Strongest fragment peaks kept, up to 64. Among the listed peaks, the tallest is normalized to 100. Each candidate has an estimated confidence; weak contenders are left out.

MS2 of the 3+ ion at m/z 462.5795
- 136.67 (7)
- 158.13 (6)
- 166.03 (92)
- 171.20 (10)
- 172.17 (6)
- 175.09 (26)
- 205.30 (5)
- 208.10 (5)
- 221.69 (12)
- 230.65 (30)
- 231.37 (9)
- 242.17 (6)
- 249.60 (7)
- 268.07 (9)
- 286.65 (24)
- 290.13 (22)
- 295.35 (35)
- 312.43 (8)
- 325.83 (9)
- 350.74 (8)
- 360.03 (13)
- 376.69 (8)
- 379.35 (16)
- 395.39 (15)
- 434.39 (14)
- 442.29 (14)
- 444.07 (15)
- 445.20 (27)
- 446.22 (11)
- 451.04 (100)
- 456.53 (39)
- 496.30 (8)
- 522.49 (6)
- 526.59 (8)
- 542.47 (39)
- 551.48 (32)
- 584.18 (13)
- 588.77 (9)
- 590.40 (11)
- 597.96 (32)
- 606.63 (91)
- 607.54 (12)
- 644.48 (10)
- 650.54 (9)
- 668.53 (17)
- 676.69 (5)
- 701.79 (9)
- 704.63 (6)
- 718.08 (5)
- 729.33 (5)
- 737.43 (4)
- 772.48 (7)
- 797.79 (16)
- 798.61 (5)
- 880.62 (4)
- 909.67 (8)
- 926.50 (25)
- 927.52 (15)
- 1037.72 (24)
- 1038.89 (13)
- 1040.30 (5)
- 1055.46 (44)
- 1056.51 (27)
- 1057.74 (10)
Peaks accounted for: y1 = 175.09, y2++ = 166.03, y3++ = 230.65, y4++ = 295.35, y5++ = 360.03, y6++ = 395.39, y9++ = 551.48, b6 = 668.53, b8 = 926.50, b9 = 1055.46, b10++ = 606.63, y1-NH3 = 158.13, y3-H2O = 442.29, y6-NH3 = 772.48, y9-H2O++ = 542.47, prec-H2O+++ = 456.53, b8 M+1 = 927.52, b9 M+1 = 1056.51
First choice: QRQLAAEEERR
ID confidence: confident, 99%
PTMs: none | Elemental formula: C55H96N22O20 | Precursor error: -0.3 ppm | Explained intensity: 49% | Cleavages seen: 7 of 10 | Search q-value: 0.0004 | Organism: Homo sapiens | Order not shown by the fragments: Q1-R2, Q3-A5

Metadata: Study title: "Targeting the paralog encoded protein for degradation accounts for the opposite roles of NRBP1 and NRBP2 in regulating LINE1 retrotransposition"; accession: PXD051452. Species of origin: Homo sapiens. Sample details: strain: MCF-7; material: cells; extract: immunoprecipitate, in-gel trypsin digest. Proteins were subjected to digestion with trypsin. Fragment m/z values are accurate only to about 0.5.